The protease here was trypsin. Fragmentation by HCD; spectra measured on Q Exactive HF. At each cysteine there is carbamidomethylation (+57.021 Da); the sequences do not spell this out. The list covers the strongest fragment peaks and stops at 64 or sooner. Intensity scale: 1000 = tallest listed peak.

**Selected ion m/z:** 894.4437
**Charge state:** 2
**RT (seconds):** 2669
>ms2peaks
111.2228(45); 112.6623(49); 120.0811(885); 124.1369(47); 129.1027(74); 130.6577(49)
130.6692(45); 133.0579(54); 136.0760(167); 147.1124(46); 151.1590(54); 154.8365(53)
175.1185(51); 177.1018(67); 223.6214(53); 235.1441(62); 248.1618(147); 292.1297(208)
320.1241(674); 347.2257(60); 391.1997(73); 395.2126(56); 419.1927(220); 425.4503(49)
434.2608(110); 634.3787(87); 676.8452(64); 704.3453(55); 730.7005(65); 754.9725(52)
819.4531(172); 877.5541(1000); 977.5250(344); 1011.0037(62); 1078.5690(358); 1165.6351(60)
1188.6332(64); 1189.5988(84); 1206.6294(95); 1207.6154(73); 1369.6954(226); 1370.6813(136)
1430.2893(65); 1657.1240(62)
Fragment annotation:
ion	m/z
y1	147.1124
y2	248.1618
y3	347.2257
y4	434.2608
y6	634.3787
y9	819.4531
y11	977.5250
y12	1078.5690
y13	1206.6294
y14	1369.6954
b3	320.1241
b4	419.1927
y1-H2O	129.1027
y13-H2O	1188.6332
y13-NH3	1189.5988
y14-NH3²⁺	676.8452
a3	292.1297
a4	391.1997
F immonium	120.0811
Y immonium	136.0760
Rank 1: DGFVYQTGTGGASLSVTK
Reliability: 0.99
Runners-up: nothing close
Chemical formula: C78H122N20O28
Calculated mass: 1786.8737 Da
Share of listed intensity explained: 64%
Cleavages seen: 11 of 17
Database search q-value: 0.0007
Residues whose order the peaks leave open: D1-F3, G8-T9, G10-A12, S13-L14